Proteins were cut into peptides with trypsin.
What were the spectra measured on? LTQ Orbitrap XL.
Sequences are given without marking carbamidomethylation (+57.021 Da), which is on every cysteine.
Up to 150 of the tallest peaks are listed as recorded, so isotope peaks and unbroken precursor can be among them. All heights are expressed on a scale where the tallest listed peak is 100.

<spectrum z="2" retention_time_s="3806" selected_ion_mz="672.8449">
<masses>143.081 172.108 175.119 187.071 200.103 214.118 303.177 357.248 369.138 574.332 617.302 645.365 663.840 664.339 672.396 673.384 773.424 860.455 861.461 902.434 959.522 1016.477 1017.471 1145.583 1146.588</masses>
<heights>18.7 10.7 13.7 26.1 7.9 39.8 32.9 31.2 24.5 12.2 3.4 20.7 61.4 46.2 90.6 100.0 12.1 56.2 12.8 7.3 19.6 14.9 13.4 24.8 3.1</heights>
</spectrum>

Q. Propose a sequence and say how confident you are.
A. QAGEVSQASAQLR (99%)

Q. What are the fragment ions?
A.
172.11	a2
175.12	y1
187.07	internal-GE
200.10	b2
369.14	b4-17
574.33	y5
645.37	y6
663.84	p-18^2
664.34	p-18^2 13C
773.42	y7
860.46	y8
861.46	y8 13C
959.52	y9
1145.58	y11
1146.59	y11 13C

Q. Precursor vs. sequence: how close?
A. m/z calculated: 672.8469. Resulting error: -3.0 ppm.